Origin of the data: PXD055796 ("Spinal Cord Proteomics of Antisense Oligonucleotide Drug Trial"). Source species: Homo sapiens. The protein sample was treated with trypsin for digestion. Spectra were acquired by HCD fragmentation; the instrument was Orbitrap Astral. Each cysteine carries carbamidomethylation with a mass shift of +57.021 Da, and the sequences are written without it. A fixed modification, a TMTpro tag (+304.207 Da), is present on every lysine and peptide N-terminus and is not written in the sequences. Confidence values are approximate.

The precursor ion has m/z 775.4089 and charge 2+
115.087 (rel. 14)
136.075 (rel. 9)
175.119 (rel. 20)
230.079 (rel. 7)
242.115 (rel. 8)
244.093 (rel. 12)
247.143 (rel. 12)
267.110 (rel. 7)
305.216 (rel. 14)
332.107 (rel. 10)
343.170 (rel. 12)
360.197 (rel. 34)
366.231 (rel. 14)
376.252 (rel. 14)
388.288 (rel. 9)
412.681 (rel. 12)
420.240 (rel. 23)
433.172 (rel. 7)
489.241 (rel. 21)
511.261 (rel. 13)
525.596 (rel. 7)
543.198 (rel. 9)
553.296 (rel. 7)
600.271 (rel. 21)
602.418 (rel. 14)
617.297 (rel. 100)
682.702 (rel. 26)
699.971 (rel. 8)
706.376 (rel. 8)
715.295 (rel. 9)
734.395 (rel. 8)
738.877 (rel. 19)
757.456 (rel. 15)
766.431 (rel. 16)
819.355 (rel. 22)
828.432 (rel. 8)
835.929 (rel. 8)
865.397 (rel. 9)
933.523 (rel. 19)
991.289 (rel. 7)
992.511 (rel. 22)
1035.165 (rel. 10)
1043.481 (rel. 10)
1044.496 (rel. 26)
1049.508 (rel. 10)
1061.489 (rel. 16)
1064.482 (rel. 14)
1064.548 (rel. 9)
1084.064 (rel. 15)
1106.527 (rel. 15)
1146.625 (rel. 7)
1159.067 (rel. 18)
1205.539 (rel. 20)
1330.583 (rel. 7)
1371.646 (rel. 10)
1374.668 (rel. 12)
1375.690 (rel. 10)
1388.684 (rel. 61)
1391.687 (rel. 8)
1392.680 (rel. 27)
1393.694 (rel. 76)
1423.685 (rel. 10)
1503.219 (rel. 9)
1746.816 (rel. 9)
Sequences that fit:
  AIIESDQEQGR (confidence 0.99)
Error: -2.3 ppm
Backbone bonds with an ion: 8 of 10
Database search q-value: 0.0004
Protein match: Secernin-1 (SCRN1, Q12765)
Residues: 356-366
Taxon: Homo sapiens
Residues the ladder does not order: S5-D6, Q9-G10
Labelled peaks: y1 = 175.119 | y3 = 360.197 | y4 = 489.241 | y5 = 617.297 | y7 = 819.355 | y9 = 1061.489 | b1 = 376.252 | b3 = 602.418 | b6 = 933.523 | b10 = 1375.690 | y3-NH3 = 343.170 | y5-NH3 = 600.271 | y6-NH3 = 715.295 | y9-H2O = 1043.481 | ESD internal = 332.107 | tag ion = 305.216